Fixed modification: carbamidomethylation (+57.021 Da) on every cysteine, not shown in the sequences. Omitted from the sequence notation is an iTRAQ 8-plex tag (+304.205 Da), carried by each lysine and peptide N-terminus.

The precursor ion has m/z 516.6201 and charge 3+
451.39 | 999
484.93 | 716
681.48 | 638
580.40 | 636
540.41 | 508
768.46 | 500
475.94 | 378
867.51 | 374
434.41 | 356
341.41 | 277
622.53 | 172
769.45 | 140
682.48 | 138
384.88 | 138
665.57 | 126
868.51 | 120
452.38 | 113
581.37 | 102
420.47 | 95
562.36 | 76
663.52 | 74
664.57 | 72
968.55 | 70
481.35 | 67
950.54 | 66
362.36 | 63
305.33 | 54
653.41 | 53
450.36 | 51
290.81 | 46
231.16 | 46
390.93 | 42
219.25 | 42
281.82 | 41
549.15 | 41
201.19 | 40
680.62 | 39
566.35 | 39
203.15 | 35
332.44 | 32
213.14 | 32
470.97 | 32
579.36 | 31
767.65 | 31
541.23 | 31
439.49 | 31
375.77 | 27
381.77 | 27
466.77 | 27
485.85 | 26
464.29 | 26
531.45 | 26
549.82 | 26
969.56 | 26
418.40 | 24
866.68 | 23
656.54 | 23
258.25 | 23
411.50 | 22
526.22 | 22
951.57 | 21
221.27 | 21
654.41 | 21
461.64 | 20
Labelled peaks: y1 +K 451.39, y2 +E 580.40, y3 +T 681.48, y3^2 341.41, y4^2 +V 390.93, b1 +G 362.36, b3 +FG 566.35, b4 +S 653.41, b5 +D 768.46, b5^2 384.88, b6 +V 867.51, b6^2 434.41, b7 +T 968.55, b7^2 484.93, y2-18 562.36, b7-18 950.54, b7-18^2 475.94, b8-18^2 540.41, a2 481.35, y1+i 452.38, y2+i 581.37, b4+i 654.41, y3+i 682.48, b5+i 769.45, b6+i 868.51, b7-18+i 951.57, b7+i 969.56
Possible identities:
#1 GFGSDVTEK (confidence 99%)
Theoretical neutral mass: 1546.8452 Da
Error: -4.4 ppm
Explained intensity: 81%
Bond coverage: 7 of 8
Protein match: ethanolamine kinase (Etnk1, A6IMX1)
Residues: 293-301
Precursor neutral mass: 1546.838 Da

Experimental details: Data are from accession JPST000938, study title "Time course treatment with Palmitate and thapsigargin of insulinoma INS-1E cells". The sample was sourced from Rattus rattus. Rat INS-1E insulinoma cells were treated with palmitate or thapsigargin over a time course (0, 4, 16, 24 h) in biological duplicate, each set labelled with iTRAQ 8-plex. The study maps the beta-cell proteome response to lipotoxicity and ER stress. Conditions of this sample: material: INS-1E insulinoma cells; strain: INS-1E. Proteolysis was carried out with trypsin. The measurements used LTQ Orbitrap Velos as the mass spectrometer and CID for fragmentation. Fragments were measured at unit resolution, so match them within 0.5 m/z.